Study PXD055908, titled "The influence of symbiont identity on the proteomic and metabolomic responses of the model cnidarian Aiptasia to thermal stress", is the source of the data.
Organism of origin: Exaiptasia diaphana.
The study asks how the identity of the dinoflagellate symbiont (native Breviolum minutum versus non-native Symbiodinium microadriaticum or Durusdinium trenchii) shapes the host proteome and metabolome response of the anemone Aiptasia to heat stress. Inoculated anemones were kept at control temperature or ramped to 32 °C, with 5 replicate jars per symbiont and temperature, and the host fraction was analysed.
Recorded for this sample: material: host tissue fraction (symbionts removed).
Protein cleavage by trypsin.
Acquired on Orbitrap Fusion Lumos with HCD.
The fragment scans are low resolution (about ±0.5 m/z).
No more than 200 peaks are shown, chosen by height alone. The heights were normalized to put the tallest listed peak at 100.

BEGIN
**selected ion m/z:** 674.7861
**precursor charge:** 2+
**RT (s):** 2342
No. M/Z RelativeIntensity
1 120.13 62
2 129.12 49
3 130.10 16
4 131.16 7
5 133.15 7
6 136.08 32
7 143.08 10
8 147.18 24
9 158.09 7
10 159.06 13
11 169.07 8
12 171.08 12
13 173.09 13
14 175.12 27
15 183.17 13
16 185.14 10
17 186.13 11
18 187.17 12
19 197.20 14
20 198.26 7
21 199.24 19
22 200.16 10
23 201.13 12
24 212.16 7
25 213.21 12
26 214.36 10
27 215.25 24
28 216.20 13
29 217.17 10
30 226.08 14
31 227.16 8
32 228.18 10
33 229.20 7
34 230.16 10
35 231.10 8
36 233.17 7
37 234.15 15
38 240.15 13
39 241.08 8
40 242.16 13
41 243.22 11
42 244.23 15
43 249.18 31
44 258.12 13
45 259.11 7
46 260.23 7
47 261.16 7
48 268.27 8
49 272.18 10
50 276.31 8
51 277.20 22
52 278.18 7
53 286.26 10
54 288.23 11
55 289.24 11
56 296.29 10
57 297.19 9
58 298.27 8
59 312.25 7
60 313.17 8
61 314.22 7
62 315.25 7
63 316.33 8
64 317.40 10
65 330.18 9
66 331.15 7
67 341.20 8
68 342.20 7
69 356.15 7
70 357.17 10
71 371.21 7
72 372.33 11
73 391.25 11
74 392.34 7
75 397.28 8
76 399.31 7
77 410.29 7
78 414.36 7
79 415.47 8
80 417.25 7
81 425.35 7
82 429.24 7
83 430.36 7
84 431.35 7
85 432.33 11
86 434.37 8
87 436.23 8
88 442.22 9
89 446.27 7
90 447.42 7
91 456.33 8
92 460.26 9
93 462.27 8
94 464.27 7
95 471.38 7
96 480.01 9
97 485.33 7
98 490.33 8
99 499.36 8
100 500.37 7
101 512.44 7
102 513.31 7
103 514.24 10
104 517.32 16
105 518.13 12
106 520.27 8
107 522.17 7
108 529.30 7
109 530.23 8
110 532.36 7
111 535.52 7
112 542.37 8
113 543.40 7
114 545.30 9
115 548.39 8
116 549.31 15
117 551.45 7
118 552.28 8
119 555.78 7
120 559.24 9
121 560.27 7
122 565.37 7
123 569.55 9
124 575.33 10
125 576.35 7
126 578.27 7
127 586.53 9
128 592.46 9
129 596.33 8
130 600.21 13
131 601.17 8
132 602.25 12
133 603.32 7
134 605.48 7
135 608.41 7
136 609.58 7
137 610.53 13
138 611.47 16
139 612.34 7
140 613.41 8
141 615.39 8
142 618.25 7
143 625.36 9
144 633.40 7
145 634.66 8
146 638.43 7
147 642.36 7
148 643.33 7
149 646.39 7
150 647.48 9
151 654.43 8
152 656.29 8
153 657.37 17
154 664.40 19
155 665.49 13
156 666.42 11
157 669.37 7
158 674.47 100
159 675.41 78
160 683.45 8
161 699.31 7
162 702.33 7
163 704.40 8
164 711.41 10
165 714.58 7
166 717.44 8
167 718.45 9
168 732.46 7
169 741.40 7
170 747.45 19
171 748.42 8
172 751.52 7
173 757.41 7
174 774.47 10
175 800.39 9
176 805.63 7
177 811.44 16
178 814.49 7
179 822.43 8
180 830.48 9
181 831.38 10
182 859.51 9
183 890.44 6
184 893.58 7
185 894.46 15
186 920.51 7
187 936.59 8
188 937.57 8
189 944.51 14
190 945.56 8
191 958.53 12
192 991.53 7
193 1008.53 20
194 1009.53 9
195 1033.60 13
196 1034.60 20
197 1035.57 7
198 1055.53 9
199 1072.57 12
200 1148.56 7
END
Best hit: FENFM[+15.9949]DLM[+15.9949]NR
Reliability: 99%
Modifications: oxidation on M5 and oxidation on M8
Calculated monoisotopic mass: 1347.5588 Da
Mass error: -0.8 ppm
Share of listed intensity explained: 9%
Bonds covered: 8 of 9
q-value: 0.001
Source protein: EF-hand domain-containing protein (A0A913YXA9)
Position in protein: 217-226
Organism: Exaiptasia diaphana
Precursor neutral mass: 1347.558 Da
Order taken from the database: F1-E2
Ion assignments:
175.12 y1
289.24 y2
436.23 y3
549.31 y4
664.40 y5
811.44 y6
958.53 y7
1072.57 y8
277.20 b2
391.25 b3
800.39 b6
520.27 b4-H2O
249.18 a2